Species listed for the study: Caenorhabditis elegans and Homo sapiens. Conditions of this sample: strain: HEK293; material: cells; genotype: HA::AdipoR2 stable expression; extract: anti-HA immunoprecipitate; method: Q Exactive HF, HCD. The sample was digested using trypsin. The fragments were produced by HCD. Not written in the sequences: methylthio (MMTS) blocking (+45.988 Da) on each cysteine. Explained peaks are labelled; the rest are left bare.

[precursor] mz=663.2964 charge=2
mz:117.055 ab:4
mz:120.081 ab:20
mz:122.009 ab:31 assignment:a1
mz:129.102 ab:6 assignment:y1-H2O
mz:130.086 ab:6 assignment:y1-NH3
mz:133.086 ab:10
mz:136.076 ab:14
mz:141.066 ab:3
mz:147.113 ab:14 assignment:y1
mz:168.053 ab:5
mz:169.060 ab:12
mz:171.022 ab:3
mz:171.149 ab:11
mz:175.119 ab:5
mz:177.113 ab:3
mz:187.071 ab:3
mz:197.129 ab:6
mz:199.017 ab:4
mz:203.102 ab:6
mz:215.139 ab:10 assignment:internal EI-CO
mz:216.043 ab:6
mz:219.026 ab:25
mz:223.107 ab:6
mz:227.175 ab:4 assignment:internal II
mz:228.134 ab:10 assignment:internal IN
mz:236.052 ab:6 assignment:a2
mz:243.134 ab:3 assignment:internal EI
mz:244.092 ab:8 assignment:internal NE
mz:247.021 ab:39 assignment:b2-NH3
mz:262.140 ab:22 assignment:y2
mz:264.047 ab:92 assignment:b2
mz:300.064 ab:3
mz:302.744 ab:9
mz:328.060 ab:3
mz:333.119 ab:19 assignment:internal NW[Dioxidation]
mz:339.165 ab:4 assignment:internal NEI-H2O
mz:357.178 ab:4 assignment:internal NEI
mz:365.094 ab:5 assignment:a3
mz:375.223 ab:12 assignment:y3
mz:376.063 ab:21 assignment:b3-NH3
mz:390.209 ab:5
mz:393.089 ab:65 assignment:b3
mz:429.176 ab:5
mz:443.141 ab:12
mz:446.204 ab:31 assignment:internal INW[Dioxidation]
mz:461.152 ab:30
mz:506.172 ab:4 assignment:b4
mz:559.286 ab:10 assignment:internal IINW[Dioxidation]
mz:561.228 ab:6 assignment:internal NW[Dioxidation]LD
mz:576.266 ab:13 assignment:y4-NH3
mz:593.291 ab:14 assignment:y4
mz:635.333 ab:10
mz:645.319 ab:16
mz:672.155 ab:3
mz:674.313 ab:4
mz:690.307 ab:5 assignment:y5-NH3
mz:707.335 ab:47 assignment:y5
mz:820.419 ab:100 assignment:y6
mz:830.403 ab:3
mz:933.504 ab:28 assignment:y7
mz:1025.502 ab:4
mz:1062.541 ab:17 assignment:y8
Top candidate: CNEIINW[Dioxidation]LDK
P(correct): 0.90
Share of listed intensity explained: 72%
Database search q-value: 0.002
Organism: Homo sapiens
Precursor neutral mass: 1324.578 Da